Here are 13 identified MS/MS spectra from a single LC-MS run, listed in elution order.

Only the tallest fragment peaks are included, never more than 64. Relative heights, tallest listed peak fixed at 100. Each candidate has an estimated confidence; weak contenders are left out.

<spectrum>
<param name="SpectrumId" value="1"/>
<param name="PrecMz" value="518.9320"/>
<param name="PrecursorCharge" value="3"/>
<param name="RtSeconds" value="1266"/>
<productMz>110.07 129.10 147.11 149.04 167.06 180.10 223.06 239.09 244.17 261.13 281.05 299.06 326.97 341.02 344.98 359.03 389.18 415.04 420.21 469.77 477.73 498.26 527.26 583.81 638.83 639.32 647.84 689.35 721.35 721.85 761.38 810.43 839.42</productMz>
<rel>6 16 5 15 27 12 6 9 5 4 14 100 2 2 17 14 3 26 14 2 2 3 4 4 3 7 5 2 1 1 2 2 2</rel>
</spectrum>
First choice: LM(+15.99)QLVDHRGGGGGGGK
Assignment confidence: high, 90%
Error: +0.6 ppm | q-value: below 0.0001 | Order taken from the database: H7-G15
Marked peaks:
immonium H 110.07
y1-H2O+ 129.10
y1+ 147.11
b2+ 261.13
b3+ 389.18
y10++ 420.21
y11++ 477.73
y12++ 527.26
y13++ 583.81
y14-H2O++ 638.83
y14-NH3++ 639.32
y14++ 647.84
y15-CH4SO++ 689.35
y15++ 721.35
y15++ iso1 721.85
y10+ 839.42

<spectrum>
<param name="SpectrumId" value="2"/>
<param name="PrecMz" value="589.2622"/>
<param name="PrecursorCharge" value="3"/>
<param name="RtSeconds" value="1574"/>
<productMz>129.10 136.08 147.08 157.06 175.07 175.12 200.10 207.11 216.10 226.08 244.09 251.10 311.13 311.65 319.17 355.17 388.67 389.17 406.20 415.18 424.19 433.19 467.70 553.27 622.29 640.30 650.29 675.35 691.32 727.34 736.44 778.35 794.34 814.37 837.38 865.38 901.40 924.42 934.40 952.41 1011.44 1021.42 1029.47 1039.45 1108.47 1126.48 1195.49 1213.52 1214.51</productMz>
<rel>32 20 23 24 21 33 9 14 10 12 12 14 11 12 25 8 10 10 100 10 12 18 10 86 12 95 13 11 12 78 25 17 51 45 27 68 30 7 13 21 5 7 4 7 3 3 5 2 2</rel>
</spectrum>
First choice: DYRQSSGASSSSFSSGR
Assignment confidence: very high, 99%
Error: -0.9 ppm | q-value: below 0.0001 | Order taken from the database: D1-S5, S15-G16
Marked peaks:
immonium Y 136.08
internal SS-CO 147.08
internal SS-H2O 157.06
internal SS 175.07
y1+ 175.12
internal QS 216.10
a2+ 251.10
y6-H2O++ 311.65
y3+ 319.17
y7-H2O++ 355.17
b7-H2O++ 388.67
y4+ 406.20
b8-H2O++ 424.19
b8++ 433.19
b9-H2O++ 467.70
y5+ 553.27
y6-H2O+ 622.29
y6+ 640.30
b5+ 650.29
y7+ 727.34
b7+ 794.34
y8+ 814.37
a8+ 837.38
b8+ 865.38
y9+ 901.40
a9+ 924.42
b9-H2O+ 934.40
b9+ 952.41
y11-H2O+ 1011.44
b10-H2O+ 1021.42
y11+ 1029.47
b10+ 1039.45
b11-H2O+ 1108.47
b11+ 1126.48
b12-H2O+ 1195.49

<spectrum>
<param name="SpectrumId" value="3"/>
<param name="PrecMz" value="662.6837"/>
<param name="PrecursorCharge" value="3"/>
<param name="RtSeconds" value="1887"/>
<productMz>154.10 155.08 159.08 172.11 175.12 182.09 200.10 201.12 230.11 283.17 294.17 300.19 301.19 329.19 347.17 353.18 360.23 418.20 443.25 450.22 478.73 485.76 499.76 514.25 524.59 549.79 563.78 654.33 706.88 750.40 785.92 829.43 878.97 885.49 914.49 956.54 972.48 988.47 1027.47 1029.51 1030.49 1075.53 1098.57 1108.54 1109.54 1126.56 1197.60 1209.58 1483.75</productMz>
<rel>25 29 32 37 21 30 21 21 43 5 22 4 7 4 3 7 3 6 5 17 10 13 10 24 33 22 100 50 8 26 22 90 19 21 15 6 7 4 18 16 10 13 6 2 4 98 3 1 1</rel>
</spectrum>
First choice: SAAVSASSPEAKDLNGGLRR
Assignment confidence: high, 90%
Error: +0.1 ppm | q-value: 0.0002 | Order taken from the database: S1-A2, S8-R19
Marked peaks:
b2+ 159.08
y1+ 175.12
b3+ 230.11
y13++ 706.88
y14++ 750.40
y15++ 785.92
y16++ 829.43
y17++ 878.97
y18++ 914.49

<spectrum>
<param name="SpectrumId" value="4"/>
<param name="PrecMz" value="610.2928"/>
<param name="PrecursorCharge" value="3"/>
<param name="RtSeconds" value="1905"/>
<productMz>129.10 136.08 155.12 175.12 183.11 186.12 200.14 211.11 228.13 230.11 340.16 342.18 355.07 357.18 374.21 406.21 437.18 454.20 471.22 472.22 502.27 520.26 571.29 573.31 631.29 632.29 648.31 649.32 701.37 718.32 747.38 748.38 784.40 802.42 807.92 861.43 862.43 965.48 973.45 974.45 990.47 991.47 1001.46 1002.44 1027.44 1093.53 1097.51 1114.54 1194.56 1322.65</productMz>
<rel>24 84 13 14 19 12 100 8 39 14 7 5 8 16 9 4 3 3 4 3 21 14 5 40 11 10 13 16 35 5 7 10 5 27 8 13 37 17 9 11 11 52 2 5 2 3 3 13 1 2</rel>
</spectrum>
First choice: AGYSQGATQYTQAQQAR
Assignment confidence: very high, 99%
Error: +3.6 ppm | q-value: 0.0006 | Order taken from the database: A1-Q5, G6-Q9, Q15-A16
Marked peaks:
immonium Y 136.08
y1+ 175.12
internal GAT 230.11
y3+ 374.21
y4+ 502.27
y5+ 573.31
y6+ 701.37
b8-H2O+ 718.32
y7-H2O+ 784.40
y7+ 802.42
y8+ 965.48
b10+ 1027.44
y12+ 1322.65

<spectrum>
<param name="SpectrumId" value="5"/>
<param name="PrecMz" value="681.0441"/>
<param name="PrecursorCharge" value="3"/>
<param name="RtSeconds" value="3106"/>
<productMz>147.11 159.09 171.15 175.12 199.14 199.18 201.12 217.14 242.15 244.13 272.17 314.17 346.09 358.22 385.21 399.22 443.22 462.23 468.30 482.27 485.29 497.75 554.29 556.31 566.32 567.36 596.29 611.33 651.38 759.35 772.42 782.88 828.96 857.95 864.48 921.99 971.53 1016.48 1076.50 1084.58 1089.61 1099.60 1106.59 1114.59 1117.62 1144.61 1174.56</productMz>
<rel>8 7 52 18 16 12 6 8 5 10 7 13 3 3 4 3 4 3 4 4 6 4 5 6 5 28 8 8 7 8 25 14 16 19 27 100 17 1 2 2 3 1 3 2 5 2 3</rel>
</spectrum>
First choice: VVDALNQGLPRIPYRDSK
Assignment confidence: high, 90%
Error: -0.6 ppm | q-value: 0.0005 | Order taken from the database: N6-Q7, G8-S17
Marked peaks:
y1+ 147.11
a2+ 171.15
b2+ 199.14
b3+ 314.17
b4+ 385.21
internal VDAL 399.22
y11++ 651.38
y13++ 772.42
y14++ 828.96
y15++ 864.48
y16++ 921.99
y17++ 971.53

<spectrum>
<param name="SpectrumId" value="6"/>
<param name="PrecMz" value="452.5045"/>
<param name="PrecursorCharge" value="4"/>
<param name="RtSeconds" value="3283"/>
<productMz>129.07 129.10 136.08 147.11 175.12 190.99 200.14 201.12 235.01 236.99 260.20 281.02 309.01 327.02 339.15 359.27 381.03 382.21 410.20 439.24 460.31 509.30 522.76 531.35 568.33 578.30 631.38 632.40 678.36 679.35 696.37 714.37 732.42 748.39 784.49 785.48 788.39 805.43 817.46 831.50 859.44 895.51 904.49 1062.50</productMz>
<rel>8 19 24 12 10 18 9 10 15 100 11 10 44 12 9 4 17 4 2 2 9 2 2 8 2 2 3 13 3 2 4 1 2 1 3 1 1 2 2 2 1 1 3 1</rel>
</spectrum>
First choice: EQGLKGTYQGLTATVLK
Assignment confidence: high, 90%
Error: +0.1 ppm | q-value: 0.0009 | Order taken from the database: E1-T7, Y8-L11
Marked peaks:
y1-H2O+ 129.10
immonium Y 136.08
y1+ 147.11
y2+ 260.20
y3+ 359.27
b4-H2O+ 410.20
y4+ 460.31
b10-H2O++ 522.76
y5+ 531.35
y6+ 632.40
b7-H2O+ 696.37
b7+ 714.37
y8-H2O+ 784.49
y8-NH3+ 785.48
b8-H2O+ 859.44

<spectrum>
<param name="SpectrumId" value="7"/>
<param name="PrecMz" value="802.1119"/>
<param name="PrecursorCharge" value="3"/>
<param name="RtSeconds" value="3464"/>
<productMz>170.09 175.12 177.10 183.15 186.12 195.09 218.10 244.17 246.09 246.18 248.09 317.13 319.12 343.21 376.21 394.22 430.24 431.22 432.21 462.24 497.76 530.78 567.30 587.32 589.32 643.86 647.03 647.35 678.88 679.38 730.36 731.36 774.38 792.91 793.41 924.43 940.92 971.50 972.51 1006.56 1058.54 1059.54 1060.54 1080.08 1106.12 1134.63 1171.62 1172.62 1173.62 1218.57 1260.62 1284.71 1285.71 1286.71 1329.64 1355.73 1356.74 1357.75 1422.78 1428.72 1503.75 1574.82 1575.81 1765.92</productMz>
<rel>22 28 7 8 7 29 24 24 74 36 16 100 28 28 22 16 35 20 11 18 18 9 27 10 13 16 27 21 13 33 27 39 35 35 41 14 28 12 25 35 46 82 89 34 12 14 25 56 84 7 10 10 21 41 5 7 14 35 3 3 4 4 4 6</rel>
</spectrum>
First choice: HGKAPILIATDVASRGLDVEDVK
Assignment confidence: high, 90%
Error: +0.7 ppm | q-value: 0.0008 | Order taken from the database: H1-G2, K3-A4, P5-I8, T10-D18, V19-D21, V22-K23
Marked peaks:
b2+ 195.09
y2+ 246.18
b4-H2O+ 376.21
b4+ 394.22
y5+ 589.32
b14-H2O++ 678.88
b14-NH3++ 679.38
b21++ 1080.08
b14-H2O+ 1356.74
b14-NH3+ 1357.75
y14+ 1503.75
y15+ 1574.82
Apparently also in the isolation window: NMALLSQLYHSPAR (2+), giving y1+ 175.12, b2+ 246.09, b3+ 317.13, y3+ 343.21, y5+ 567.30, y6+ 730.36, y8+ 971.50, y9+ 1058.54, y10+ 1171.62, y11+ 1284.71

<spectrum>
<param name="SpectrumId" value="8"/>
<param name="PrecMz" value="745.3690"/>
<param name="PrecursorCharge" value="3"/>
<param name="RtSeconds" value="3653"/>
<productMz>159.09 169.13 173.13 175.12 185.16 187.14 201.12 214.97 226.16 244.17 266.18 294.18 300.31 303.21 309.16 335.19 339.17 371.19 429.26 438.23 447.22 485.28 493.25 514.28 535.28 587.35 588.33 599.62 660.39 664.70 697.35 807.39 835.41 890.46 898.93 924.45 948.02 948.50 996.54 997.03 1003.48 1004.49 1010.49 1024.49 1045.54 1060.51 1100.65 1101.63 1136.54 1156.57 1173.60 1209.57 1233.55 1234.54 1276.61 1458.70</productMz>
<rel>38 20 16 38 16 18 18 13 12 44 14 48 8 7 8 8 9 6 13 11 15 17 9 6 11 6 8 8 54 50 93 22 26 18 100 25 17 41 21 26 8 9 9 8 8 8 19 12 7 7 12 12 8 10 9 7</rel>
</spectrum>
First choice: GSPPVPSGPPMEEDGLRWTPK
Assignment confidence: high, 90%
Error: +0.6 ppm | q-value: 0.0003 | Order taken from the database: G1-S2, S7-P9, P10-M11, E12-D14, G15-T19, P20-K21
Marked peaks:
immonium W 159.09
y2-H2O+ 226.16
y2+ 244.17
internal PPV 294.18
y5-H2O++ 335.19
b4+ 339.17
y7++ 429.26
b5+ 438.23
b6+ 535.28
y19+++ 697.35
y16++ 898.93
b11+ 1004.49
y19++ 1045.54
y12+ 1458.70

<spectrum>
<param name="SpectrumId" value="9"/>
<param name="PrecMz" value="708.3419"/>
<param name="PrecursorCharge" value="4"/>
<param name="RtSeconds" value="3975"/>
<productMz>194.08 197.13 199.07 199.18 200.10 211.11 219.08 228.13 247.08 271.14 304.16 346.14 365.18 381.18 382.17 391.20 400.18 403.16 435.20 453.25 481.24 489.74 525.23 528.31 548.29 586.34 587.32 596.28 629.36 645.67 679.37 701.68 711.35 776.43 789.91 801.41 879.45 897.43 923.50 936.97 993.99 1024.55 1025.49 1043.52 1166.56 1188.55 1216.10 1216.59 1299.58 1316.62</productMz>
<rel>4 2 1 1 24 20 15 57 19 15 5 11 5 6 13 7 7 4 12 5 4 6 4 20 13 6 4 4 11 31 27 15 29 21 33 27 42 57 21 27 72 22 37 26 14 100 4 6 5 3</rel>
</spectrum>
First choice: EAAQVDMVNDGVEDLRGKYGTMIYR
Assignment confidence: high, 90%
Error: -1.4 ppm | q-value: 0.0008 | Order taken from the database: E1-Q4, D6-M7, G11-V12, E13-D14, L15-R25
Marked peaks:
internal AAQ 271.14
internal VDM 346.14
b4-H2O+ 382.17
b4+ 400.18
y11+++ 453.25
b5-H2O+ 481.24
y11++ 679.37
y13++ 801.41
y15++ 879.45
y16++ 936.97
y17++ 993.99
y18++ 1043.52
y20++ 1166.56
y21++ 1216.10
y21++ iso1 1216.59
Apparently also in the isolation window: VQYQWYLMER (2+), giving b2+ 228.13, y2+ 304.16, b3+ 391.20, y3+ 435.20, y4+ 548.29, y5+ 711.35, y6+ 897.43, y7+ 1025.49, y8+ 1188.55

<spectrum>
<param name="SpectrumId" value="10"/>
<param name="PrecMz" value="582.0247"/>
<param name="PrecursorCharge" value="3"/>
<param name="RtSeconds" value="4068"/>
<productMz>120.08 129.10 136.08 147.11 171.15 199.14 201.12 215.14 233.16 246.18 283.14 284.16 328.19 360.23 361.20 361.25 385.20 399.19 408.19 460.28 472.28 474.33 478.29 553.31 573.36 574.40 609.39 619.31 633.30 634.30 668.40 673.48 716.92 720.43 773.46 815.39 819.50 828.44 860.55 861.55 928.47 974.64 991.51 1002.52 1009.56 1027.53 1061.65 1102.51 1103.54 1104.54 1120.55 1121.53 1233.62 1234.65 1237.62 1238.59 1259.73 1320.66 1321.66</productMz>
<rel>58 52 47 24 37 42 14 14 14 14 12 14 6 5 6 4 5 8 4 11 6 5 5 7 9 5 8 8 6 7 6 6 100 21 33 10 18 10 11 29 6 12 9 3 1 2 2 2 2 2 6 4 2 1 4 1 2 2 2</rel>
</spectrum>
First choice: VVIPTERNLLALIHR
Assignment confidence: high, 90%
Error: +0.2 ppm | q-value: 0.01 | Order taken from the database: P4-L10, A11-R15
Marked peaks:
a2+ 171.15
b2+ 199.14
y12+++ 478.29
y5+ 609.39
y12++ 716.92
y13++ 773.46

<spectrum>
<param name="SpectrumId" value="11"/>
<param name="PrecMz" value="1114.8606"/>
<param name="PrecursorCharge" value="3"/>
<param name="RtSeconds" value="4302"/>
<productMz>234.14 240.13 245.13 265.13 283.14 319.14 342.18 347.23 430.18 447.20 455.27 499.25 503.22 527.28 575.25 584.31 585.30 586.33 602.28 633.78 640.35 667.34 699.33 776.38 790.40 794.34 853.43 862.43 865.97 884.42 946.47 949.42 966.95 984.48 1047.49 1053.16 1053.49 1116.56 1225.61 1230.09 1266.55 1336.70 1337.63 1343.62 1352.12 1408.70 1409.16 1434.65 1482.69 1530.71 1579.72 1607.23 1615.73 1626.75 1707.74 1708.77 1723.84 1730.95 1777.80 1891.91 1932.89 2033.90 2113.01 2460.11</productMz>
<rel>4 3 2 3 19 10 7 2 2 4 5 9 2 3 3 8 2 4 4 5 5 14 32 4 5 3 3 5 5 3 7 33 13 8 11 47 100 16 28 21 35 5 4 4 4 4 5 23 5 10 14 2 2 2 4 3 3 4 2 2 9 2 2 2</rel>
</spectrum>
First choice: NAPPFLEDPSQLTPKEGSPAPGYPNYQQYH
Assignment confidence: high, 90%
Error: -0.9 ppm | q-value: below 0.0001 | Order taken from the database: N1-A2, P4-L6, E7-D8, P9-L12, P14-K15, E16-S18, P19-A20, P21-Y23, P24-Y26, Y29-H30
Marked peaks:
b3-H2O+ 265.13
b3+ 283.14
y2+ 319.14
internal PPF 342.18
y3-NH3+ 430.18
y3+ 447.20
internal PPFL 455.27
internal PKEGS 499.25
internal PNYQ 503.22
y4+ 575.25
internal PPFLE 584.31
internal PFLED 602.28
y10++ 633.78
b6+ 640.35
internal PPFLED 699.33
b8+ 884.42
y7+ 949.42
y17++ 966.95
y28+++ 1053.16
y28+++ iso1 1053.49
y22++ 1230.09
y10+ 1266.55
y24-NH3++ 1343.62
y24++ 1352.12
y12+ 1434.65
y27++ 1530.71
y15+ 1707.74
b18-NH3+ 1891.91
y17+ 1932.89
y18+ 2033.90

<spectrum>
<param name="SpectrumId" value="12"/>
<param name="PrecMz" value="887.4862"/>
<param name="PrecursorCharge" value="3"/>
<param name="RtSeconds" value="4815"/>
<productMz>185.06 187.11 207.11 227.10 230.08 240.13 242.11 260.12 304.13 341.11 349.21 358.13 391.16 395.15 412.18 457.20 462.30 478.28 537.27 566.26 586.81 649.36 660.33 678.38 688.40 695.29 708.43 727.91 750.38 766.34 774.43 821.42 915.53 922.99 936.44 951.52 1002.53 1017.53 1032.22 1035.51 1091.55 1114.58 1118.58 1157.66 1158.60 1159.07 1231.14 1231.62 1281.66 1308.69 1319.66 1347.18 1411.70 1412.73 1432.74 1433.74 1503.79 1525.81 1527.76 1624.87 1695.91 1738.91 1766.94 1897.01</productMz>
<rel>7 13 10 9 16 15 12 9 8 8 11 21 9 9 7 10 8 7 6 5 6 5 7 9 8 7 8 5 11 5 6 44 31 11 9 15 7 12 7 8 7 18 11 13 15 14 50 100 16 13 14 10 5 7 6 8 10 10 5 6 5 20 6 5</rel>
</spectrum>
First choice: NYRQLVDTTVELANKVGAAEIISR
Assignment confidence: high, 90%
Error: +2.8 ppm | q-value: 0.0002 | Order taken from the database: N1-V6, D7-T9, V10-E11, N14-K15, A19-R24
Marked peaks:
b9-H2O++ 537.27
b10-H2O++ 586.81
b11++ 660.33
y6+ 688.40
b6+ 774.43
y9+ 915.53
b16++ 922.99
b17++ 951.52
b9+ 1091.55
y11+ 1157.66
b11+ 1319.66
b12+ 1432.74
b12+ iso1 1433.74
b13+ 1503.79
Apparently also in the isolation window: DNQVVQLHPSTVLDHKPEWVLYNEFVLTTK (4+), giving b2+ 230.08, y3+ 349.21, b3+ 358.13, b4+ 457.20, y4+ 462.30, y6+ 708.43, y9+ 1114.58, y14+ 1738.91

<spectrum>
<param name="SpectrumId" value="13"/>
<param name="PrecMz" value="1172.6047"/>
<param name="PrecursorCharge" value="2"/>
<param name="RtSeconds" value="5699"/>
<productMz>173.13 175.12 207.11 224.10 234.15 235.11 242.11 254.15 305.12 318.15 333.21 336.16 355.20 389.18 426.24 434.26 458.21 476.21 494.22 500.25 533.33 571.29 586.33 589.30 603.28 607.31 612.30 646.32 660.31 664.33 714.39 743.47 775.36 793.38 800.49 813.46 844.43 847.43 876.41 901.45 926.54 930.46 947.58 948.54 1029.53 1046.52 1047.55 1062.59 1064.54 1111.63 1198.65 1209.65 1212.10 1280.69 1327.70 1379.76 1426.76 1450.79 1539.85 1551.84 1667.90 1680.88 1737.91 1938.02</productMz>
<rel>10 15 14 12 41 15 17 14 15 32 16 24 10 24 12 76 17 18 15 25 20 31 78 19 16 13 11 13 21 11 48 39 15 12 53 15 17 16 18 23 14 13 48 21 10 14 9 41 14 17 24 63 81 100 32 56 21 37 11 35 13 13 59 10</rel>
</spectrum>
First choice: AYTASLGETAVAFDFGPLVTVSK
Assignment confidence: very high, 99%
Error: -2.1 ppm | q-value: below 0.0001 | Order taken from the database: A1-Y2, D14-F15, P17-L18, S22-K23
Marked peaks:
a2+ 207.11
y2+ 234.15
b2+ 235.11
b3-H2O+ 318.15
y3+ 333.21
b3+ 336.16
b4-H2O+ 389.18
y4+ 434.26
b5-H2O+ 476.21
b5+ 494.22
y5+ 533.33
b6-H2O+ 589.30
b6+ 607.31
b7-H2O+ 646.32
b7+ 664.33
y7+ 743.47
b8-H2O+ 775.36
b8+ 793.38
y8+ 800.49
b9-H2O+ 876.41
b11-H2O+ 1046.52
y10+ 1062.59
b11+ 1064.54
y11+ 1209.65
y12+ 1280.69
y13+ 1379.76
y14+ 1450.79
y15+ 1551.84
y16+ 1680.88
y17+ 1737.91
y19+ 1938.02

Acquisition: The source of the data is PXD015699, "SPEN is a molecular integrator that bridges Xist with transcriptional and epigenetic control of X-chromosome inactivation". Material from Mus musculus was analysed. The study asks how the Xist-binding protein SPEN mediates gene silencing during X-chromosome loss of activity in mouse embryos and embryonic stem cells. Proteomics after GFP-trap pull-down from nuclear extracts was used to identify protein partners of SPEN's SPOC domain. Sample details: material: nuclear extract; extract: GFP-trap immunoprecipitate. Peptides were generated by digestion with trypsin. Fragmentation: HCD; instrument: Q Exactive HF-X.